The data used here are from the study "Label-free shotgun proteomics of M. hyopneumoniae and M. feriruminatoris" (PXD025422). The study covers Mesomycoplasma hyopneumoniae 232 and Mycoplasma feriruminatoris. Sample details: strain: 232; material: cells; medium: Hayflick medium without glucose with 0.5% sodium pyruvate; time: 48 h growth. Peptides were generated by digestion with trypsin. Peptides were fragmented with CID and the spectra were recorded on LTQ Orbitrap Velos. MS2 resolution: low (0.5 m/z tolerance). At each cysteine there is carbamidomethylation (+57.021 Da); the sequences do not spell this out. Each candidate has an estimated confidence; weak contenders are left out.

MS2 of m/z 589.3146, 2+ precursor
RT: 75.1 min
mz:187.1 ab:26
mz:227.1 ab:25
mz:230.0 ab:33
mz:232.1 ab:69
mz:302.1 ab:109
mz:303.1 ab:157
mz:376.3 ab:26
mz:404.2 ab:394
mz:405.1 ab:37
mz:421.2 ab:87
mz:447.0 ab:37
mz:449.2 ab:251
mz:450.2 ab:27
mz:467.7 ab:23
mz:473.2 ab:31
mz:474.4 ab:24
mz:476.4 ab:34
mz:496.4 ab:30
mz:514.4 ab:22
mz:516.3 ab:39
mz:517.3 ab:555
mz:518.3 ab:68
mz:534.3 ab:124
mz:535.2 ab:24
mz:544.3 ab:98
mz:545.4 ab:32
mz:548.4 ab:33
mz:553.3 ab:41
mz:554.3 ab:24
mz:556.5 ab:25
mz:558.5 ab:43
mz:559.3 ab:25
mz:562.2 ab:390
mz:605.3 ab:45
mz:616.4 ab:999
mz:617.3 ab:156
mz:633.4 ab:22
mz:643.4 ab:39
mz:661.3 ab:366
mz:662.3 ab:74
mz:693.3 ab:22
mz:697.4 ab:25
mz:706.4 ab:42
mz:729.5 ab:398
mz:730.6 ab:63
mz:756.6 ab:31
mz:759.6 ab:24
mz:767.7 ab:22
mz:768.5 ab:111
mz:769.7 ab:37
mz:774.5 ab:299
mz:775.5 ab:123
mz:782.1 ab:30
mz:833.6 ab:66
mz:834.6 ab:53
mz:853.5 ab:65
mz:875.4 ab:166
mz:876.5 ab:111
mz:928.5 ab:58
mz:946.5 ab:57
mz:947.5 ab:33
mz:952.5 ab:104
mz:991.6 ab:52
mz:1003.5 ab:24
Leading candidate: DADFIVITAGR
ID confidence: 99%
PTMs: none | Molecular formula: C52H84N14O17 | Intensity explained: 81% | Protein: L-lactate dehydrogenase (ldh, P0C0J2) | Location: 71-81 | Taxon: Mesomycoplasma hyopneumoniae | Observed mass: 1176.615 Da | Order not shown by the fragments: D1-A2
What each peak is: y6 616.4 | y5 517.3 | y7 729.5 | y4 404.2 | b5 562.2 | b6 661.3 | b7 774.5 | b4 449.2 | b8 875.4 | y3 303.1 | y6 13C 617.3 | a5 534.3 | b7 13C 775.5 | y8 876.5 | b3 302.1 | b5-H2O 544.3 | a4 421.2 | b6 13C 662.3 | y2 232.1 | y5 13C 518.3 | y7 13C 730.6 | b9-H2O 928.5 | b9 946.5 | y9 991.6 | b6-H2O 643.4 | y4 13C 405.1 | b9 13C 947.5 | b5-H2O 13C 545.4 | b4 13C 450.2 | b2 187.1 | b10 1003.5